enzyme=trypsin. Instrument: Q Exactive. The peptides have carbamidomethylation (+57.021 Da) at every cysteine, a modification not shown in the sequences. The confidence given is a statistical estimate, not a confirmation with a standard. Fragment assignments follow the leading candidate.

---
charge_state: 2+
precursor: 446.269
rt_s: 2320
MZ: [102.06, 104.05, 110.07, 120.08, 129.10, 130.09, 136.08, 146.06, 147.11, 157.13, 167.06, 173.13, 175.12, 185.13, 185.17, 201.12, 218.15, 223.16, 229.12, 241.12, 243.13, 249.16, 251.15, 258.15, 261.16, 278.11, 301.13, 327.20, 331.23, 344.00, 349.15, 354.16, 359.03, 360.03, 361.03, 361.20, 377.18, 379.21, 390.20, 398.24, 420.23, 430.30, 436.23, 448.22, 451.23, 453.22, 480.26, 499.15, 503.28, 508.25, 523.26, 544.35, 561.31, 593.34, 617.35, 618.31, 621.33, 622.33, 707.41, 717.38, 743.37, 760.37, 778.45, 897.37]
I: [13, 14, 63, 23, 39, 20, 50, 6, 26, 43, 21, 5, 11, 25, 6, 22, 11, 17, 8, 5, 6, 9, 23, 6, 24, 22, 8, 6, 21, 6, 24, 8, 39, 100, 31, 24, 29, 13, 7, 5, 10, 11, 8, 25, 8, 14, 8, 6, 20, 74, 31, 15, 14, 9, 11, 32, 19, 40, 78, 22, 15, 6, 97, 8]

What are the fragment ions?
- 778.45: y7
- 707.41: y6
- 136.08: imm. Y
- 157.13: a2
- 129.10: y1-H2O
- 377.18: internal YNV
- 147.11: y1
- 448.22: internal AYNV
- 185.13: b2
- 349.15: internal AYN
- 201.12: y2-NH3
- 331.23: y3
- 130.09: y1-NH3
- 544.35: y5
- 561.31: b5
- 218.15: y2
- 430.30: y4
- 327.20: internal NVL
- 398.24: internal NVLA

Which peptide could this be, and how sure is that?
IAYNVLAK [0.99]
Probable co-eluting peptide: HIQEIVDLENK [z=3] - b2 251.15, y2 261.16, b3 379.21, y3 390.20, y4 503.28, b4 508.25, y5 618.31, b5 621.33, y6 717.38